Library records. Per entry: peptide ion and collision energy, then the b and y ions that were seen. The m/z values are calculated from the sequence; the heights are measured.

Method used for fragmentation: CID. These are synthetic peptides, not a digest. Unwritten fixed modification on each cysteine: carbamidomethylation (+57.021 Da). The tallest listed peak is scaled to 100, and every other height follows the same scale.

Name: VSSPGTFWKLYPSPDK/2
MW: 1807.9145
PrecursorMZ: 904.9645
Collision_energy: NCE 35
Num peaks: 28
359.193 10 y3
428.214 2 b5
446.225 3 y4
543.277 22 y5
640.837 2 y10^2+
676.330 3 b7
682.356 2 b12^2+
691.361 2 y11^2+
706.341 16 y6
719.872 2 y12^2+
768.398 100 y13^2+
811.914 46 y14^2+
819.425 12 y7
831.912 8 b15^2+
855.430 12 y15^2+
862.409 4 b8
947.520 10 y8
990.504 2 b9
1103.588 10 b10
1133.599 17 y9
1266.652 25 b11
1280.667 9 y10
1363.704 2 b12
1381.715 4 y11
1438.737 2 y12
1450.737 5 b13
1535.789 6 y13
1662.816 4 b15

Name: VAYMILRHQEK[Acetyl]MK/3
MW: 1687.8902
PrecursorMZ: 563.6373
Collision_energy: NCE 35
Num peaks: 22
171.113 2 b2
289.154 2 y4^2+
334.176 3 b3
421.713 1 y6^2+
424.247 2 b7^2+
448.259 2 y3
465.217 2 b4
492.776 1 b8^2+
499.764 7 y7^2+
556.306 14 y8^2+
577.301 2 y4
578.301 2 b5
612.848 11 y9^2+
621.327 2 b10^2+
678.368 16 y10^2+
705.360 2 y5
706.379 3 b11^2+
759.900 100 y11^2+
771.900 20 b12^2+
795.418 33 y12^2+
842.419 2 y6
847.486 1 b7

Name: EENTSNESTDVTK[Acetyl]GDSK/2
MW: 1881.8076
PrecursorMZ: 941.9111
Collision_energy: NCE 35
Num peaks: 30
349.172 2 y3
373.135 5 b3
406.193 28 y4
561.215 5 b5
576.299 34 y5
604.786 1 y11^2+
675.258 2 b6
677.346 100 y6
739.318 3 b13^2+
755.847 4 y14^2+
767.829 7 b14^2+
776.415 34 y7
804.301 16 b7
812.868 13 y15^2+
825.342 1 b15^2+
868.858 9 b16^2+
877.390 19 y16^2+
891.333 22 b8
992.380 33 b9
1079.521 62 y10
1107.407 6 b10
1206.476 15 b11
1208.564 19 y11
1307.523 5 b12
1322.607 32 y12
1409.639 22 y13
1477.629 6 b13
1510.687 15 y14
1534.650 3 b14
1649.677 6 b15

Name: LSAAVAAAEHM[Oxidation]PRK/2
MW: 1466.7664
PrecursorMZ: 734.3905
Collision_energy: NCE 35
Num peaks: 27
272.160 17 b3
343.198 13 b4
400.267 50 y3
442.266 21 b5
442.724 5 y7^2+
478.243 7 y8^2+
513.303 23 b6
513.761 10 y9^2+
534.761 2 b11^2+
547.302 44 y4
563.295 58 y10^2+
584.340 56 b7
598.814 20 y11^2+
634.332 24 y12^2+
655.377 12 b8
661.338 54 b13^2+
677.848 24 y13^2+
684.361 88 y5
784.420 14 b9
813.404 46 y6
884.441 75 y7
921.479 39 b10
955.478 77 y8
1026.515 100 y9
1068.514 50 b11
1125.583 17 y10
1196.620 4 y11

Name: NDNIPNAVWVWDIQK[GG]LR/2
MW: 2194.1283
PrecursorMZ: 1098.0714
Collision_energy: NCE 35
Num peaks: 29
344.120 6 b3
457.204 12 b4
530.341 7 y3
658.399 15 y4
668.300 2 b6
739.337 4 b7
764.425 1 y11^2+
771.484 18 y5
821.447 14 y12^2+
838.405 16 b8
869.973 88 y13^2+
886.510 28 y6
926.515 12 y14^2+
983.536 9 y15^2+
1024.485 9 b9
1041.050 11 y16^2+
1072.590 63 y7
1123.553 9 b10
1171.658 41 y8
1309.632 6 b11
1357.738 100 y9
1424.659 5 b12
1456.806 19 y10
1527.843 5 y11
1537.743 4 b13
1641.886 3 y12
1665.802 2 b14
1738.939 84 y13
1907.940 2 b15

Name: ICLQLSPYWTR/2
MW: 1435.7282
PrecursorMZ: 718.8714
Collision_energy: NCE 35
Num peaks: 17
274.122 16 b2
276.167 5 y2
387.206 12 b3
462.246 7 y3
515.265 24 b4
582.314 4 y9^2+
625.309 3 y4
628.349 33 b5
662.329 6 y10^2+
722.362 2 y5
809.394 100 y6
922.478 41 y7
975.497 4 b8
1050.537 30 y8
1161.576 6 b9
1163.621 39 y9
1262.624 2 b10

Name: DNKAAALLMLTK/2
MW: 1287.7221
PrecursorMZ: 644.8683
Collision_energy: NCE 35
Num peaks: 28
230.077 2 b2
248.160 8 y2
286.145 1 b6^2+
358.172 25 b3
361.245 12 y3
395.249 3 y7^2+
399.229 2 b8^2+
429.209 29 b4
430.767 2 y8^2+
464.750 3 b9^2+
466.286 2 y9^2+
492.285 24 y4
500.246 18 b5
521.292 3 b10^2+
530.333 4 y10^2+
571.283 16 b6
571.816 7 b11^2+
587.355 78 y11^2+
605.369 23 y5
684.367 13 b7
718.453 29 y6
789.490 38 y7
797.452 17 b8
860.527 68 y8
928.492 12 b9
931.565 100 y9
1041.576 10 b10
1142.624 9 b11

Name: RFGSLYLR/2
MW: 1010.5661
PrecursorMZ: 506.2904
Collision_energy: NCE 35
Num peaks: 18
175.119 49 y1
282.679 1 y4^2+
288.203 11 y2
304.177 4 b2
354.706 4 y6^2+
361.198 4 b3
362.692 2 b6^2+
419.235 10 b7^2+
428.240 11 y7^2+
448.230 12 b4
451.266 7 y3
561.314 45 b5
564.350 8 y4
651.382 8 y5
708.404 49 y6
724.378 95 b6
837.462 100 b7
855.472 99 y7

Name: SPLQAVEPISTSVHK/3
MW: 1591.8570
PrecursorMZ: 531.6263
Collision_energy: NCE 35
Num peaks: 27
185.092 4 b2
284.172 5 y2
286.164 2 y5^2+
298.176 9 b3
329.680 13 y6^2+
383.240 4 y3
426.235 20 b4
434.748 76 y8^2+
470.272 32 y4
497.272 19 b5
499.269 7 y9^2+
548.803 16 y10^2+
571.320 16 y5
584.322 52 y11^2+
596.340 18 b6
648.351 36 y12^2+
658.352 100 y6
704.893 29 y13^2+
723.883 13 b14^2+
725.383 84 b7
753.420 2 y14^2+
771.436 7 y7
822.436 17 b8
868.489 22 y8
935.520 7 b9
997.531 4 y9
1167.637 1 y11

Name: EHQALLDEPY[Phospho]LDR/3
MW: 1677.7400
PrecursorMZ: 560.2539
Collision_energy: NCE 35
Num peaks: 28
175.119 3 y1
233.606 3 b4^2+
290.146 1 y2
346.690 1 b6^2+
372.160 86 y5^2+
395.167 3 b3
403.230 3 y3
404.203 3 b7^2+
436.681 10 y6^2+
466.204 9 b4
468.725 9 b8^2+
494.195 19 y7^2+
517.251 7 b9^2+
550.737 100 y8^2+
579.289 8 b5
607.279 4 y9^2+
638.766 2 b10^2+
642.797 2 y10^2+
646.260 3 y4
692.373 9 b6
695.308 2 b11^2+
706.826 3 y11^2+
743.312 22 y5
752.821 4 b12^2+
775.356 6 y12^2+
807.400 8 b7
936.442 19 b8
987.382 4 y7

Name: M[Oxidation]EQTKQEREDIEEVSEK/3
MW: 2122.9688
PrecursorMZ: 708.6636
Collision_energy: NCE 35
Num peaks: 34
276.155 7 y2
277.085 8 b2
296.153 1 y5^2+
363.187 24 y3
405.144 12 b3
462.256 37 y4
474.730 1 y8^2+
506.192 6 b4
524.248 8 b8^2+
539.251 1 y9^2+
588.769 5 b9^2+
591.298 18 y5
617.302 35 y10^2+
634.286 3 b5
646.283 48 b10^2+
681.823 76 y11^2+
702.825 4 b11^2+
720.341 13 y6
745.852 38 y12^2+
762.345 4 b6
767.346 13 b12^2+
809.900 46 y13^2+
831.867 65 b13^2+
833.425 56 y7
860.423 100 y14^2+
881.402 31 b14^2+
891.388 9 b7
924.453 46 y15^2+
924.918 74 b15^2+
948.452 20 y8
988.974 42 y16^2+
1077.495 7 y9
1291.558 2 b10
1404.642 1 b11